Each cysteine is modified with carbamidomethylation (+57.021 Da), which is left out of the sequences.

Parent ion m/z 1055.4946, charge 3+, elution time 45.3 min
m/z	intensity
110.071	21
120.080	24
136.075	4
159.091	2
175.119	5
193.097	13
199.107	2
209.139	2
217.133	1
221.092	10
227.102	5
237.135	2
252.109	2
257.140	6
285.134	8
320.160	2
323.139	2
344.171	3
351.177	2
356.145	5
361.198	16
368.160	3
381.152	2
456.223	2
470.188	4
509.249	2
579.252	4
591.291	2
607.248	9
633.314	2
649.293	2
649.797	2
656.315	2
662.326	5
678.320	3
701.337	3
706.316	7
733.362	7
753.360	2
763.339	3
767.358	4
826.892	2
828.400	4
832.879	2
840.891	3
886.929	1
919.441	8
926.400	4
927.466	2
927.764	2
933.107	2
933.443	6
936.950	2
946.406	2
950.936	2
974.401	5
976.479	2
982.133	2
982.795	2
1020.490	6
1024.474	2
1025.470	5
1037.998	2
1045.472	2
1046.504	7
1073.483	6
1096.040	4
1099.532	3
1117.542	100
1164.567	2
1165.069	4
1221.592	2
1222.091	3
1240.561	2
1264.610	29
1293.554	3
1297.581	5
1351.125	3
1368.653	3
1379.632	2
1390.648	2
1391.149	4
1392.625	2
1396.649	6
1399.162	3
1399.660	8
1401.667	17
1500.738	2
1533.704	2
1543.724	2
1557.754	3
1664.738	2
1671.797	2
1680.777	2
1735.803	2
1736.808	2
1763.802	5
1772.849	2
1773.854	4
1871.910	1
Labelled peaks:
mz,ion
1117.54,y9
1264.61,y10
120.08,imm(F)
110.07,imm(H)
1401.67,y11
361.20,y2
193.10,a2
221.09,b2
607.25,internal PEENH
1399.66,y24^2 iso1
285.13,internal HF
919.44,y7
706.32,internal PEENHV
733.36,y6
1046.50,y18^2
257.14,internal HF-CO
933.44,y24^3 iso1
1020.49,y8
662.33,y5
227.10,internal PE
356.15,internal PEE
175.12,y1
1763.80,b16
974.40,b8
136.08,imm(Y)
470.19,internal PEEN
1773.85,y15 iso1
1391.15,y24-NH3^2 iso1
1165.07,y20^2 iso1
1096.04,y19^2
1099.53,y9-H2O
1399.16,y24^2
344.17,y2-NH3
701.34,y11^2
368.16,b3
1557.75,y13
1222.09,y21^2 iso1
1293.55,b11
1736.81,a16 iso1
591.29,y4
1671.80,y14
159.09,imm(W)
933.11,y24^3
199.11,internal PT
950.94,b17^2
1164.57,y20^2
927.47,y16-H2O^2
1664.74,b15
946.41,a8
1024.47,b18^2
237.14,internal HV
1772.85,y15
982.13,y25^3
381.15,internal ENH
456.22,internal PTWA
252.11,internal NH
1735.80,a16
1038.00,y18-NH3^2
1500.74,y12
351.18,internal NHV
1392.63,b12
209.14,internal HV-CO
1390.65,y24-NH3^2
320.16,internal VGY
1221.59,y21^2
1871.91,y16
886.93,y15^2
Candidate: GYFPEENHVGYVTNGVHFPTWAATEWR, probability 99%
Modifications: none
Chemical formula: C148H198N38O41
Monoisotopic mass: 3163.4577 Da
Precursor mass error: +1.4 ppm
Cleavages seen: 21 of 26
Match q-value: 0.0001
Order not shown by the fragments: G1-Y2, P4-E6, G10-Y11, T24-E25

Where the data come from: Sample from Prevotella intermedia ATCC 25611 = DSM 20706. Experimental condition: strain: ATCC 25611. Digestion of the proteins employed trypsin. Analysis was carried out on Orbitrap Fusion Lumos.